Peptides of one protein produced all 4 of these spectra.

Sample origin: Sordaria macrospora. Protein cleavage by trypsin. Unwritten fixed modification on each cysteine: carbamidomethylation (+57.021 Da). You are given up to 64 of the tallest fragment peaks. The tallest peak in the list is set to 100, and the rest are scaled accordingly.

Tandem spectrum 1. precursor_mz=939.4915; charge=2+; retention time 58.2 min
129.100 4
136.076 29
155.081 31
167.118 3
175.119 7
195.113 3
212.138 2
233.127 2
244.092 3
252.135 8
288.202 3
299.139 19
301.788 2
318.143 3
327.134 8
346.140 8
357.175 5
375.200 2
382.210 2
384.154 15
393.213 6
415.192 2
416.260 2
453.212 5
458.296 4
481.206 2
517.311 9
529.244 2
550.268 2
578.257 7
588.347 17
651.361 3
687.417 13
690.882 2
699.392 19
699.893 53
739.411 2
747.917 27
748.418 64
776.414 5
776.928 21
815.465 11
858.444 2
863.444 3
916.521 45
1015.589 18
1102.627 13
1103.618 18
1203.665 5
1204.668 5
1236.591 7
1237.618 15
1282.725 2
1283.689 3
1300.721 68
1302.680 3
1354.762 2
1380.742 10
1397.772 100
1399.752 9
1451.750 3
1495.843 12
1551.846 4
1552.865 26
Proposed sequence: YYGPPPTSVTQVATQIR (prob. 0.99)
Ion assignments: Imm-Y (136.08); internal-GP (155.08); internal-PP-CO (167.12); y1 (175.12); internal-PP (195.11); internal-GPP (252.14); y2 (288.20); a2 (299.14); internal-YGP (318.14); b2 (327.13); b3 (384.15); internal-PPPT (393.21); y3 (416.26); a4 (453.21); b4 (481.21); y4 (517.31); a5 (550.27); b5 (578.26); y5 (588.35); y6 (687.42); y13-NH3 2+ (690.88); y13 2+ (699.39); y14-NH3 2+ (739.41); y14 2+ (747.92); y7 (815.47); y8 (916.52); y9 (1015.59); y10 (1102.63); y11 (1203.67); y11 isotope (1204.67); y12-H2O (1282.73); y12-NH3 (1283.69); y12 (1300.72); y13-NH3 (1380.74); y13 (1397.77); y15 (1551.85)

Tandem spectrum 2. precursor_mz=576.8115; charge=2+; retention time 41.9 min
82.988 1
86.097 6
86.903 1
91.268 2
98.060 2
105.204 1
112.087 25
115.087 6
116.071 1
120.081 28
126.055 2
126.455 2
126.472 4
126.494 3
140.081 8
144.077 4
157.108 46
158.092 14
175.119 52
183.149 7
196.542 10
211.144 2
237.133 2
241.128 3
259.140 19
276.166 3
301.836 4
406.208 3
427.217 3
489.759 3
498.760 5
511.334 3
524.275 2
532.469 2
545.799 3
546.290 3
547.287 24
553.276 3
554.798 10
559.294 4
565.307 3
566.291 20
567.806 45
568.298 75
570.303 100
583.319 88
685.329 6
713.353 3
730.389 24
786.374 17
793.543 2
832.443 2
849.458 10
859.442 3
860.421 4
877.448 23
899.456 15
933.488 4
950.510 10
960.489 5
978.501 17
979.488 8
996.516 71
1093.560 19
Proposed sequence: RPLTDFFTR (prob. 0.99)
Ion assignments: Imm-L/I (86.10); Imm-R-NH3 (112.09); Imm-F (120.08); y1-H2O (157.11); y1-NH3 (158.09); y1 (175.12); internal-PL-CO (183.15); internal-PL (211.14); b2-NH3 (237.13); y2-NH3 (259.14); y2 (276.17); y3-NH3 (406.21); internal-PLTD (427.22); b8 2+ (489.76); y8 2+ (498.76); y4-NH3 (553.28); b5-H2O (565.31); b5-NH3 (566.29); precursor-H2O 2+ (567.81); precursor-NH3 2+ (568.30); y4 (570.30); b5 (583.32); y5 (685.33); b6-NH3 (713.35); b6 (730.39); y6 (786.37); a7 (849.46); b7-H2O (859.44); b7-NH3 (860.42); b7 (877.45); y7 (899.46); a8 (950.51); b8-H2O (960.49); b8 (978.50); y8-NH3 (979.49); y8 (996.52)

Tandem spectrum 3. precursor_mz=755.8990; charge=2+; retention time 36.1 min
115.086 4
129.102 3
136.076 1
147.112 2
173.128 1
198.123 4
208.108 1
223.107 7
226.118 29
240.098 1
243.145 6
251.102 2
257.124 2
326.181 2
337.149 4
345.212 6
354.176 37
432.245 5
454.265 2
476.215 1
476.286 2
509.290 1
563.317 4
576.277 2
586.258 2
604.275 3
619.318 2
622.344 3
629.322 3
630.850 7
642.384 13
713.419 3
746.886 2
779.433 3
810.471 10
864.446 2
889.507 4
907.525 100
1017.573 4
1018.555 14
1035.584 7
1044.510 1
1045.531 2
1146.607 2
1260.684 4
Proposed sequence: SYPQQPPAPISPTK (prob. 0.99)
Ion assignments: y1-H2O (129.10); Imm-Y (136.08); y1 (147.11); internal-PQ-CO (198.12); a2 (223.11); internal-PQ (226.12); b2 (251.10); internal-QQ (257.12); y3 (345.21); internal-PQQ (354.18); y4 (432.25); y9 2+ (454.27); b4 (476.22); internal-PPAPI (476.29); y10-H2O 2+ (509.29); internal-PPAPIS (563.32); a5 (576.28); b5-H2O (586.26); b5 (604.28); internal-PQQPPA (619.32); y12-NH3 2+ (622.34); y12 2+ (630.85); y6 (642.38); y7 (713.42); precursor-H2O 2+ (746.89); y8 (810.47); y9-H2O (889.51); y9 (907.53); y10-H2O (1017.57); y10-NH3 (1018.56); y10 (1035.58); y11-NH3 (1146.61); y12 (1260.68)

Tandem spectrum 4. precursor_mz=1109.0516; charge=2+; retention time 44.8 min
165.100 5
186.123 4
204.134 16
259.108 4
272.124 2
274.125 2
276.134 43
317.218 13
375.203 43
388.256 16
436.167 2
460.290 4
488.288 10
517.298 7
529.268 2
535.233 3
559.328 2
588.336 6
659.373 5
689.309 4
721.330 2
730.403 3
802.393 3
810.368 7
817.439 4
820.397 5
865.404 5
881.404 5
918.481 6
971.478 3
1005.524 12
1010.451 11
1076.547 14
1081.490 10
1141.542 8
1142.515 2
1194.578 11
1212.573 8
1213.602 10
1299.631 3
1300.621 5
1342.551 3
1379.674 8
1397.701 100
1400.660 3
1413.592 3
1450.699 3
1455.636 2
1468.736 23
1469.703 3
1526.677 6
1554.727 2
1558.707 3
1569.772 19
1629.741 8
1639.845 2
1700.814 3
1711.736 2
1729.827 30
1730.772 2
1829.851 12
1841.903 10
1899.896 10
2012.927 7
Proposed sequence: FQVICTAPSHASTSAAAEALGK (prob. 0.99)
Ion assignments: y2-H2O (186.12); y2 (204.13); b2-NH3 (259.11); internal-AAE (272.12); b2 (276.13); y3 (317.22); b3 (375.20); y4 (388.26); a4 (460.29); b4 (488.29); y5 (517.30); y6 (588.34); y7 (659.37); y8 (730.40); b7-H2O (802.39); y9 (817.44); b7 (820.40); y18 2+ (865.40); y10 (918.48); y20 2+ (971.48); y11 (1005.52); y12 (1076.55); b10 (1141.54); b11-H2O (1194.58); b11 (1212.57); y13 (1213.60); b12 (1299.63); y15-H2O (1379.67); y15 (1397.70); b13 (1400.66); y16 (1468.74); b14-H2O (1469.70); b15 (1558.71); y17 (1569.77); b16 (1629.74); b17 (1700.81); y18 (1729.83); b18 (1829.85)

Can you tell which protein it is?
Nicotinamide-nucleotide adenylyltransferase (SMACR_08788, A0A8S8ZFN5).

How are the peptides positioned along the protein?
RPLTDFFTR (25-33), FQVICTAPSHASTSAAAEALGK (48-69), SYPQQPPAPISPTK (70-83), YYGPPPTSVTQVATQIR (257-273).

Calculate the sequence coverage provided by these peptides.
Of 401 residues, they cover 62 (15%).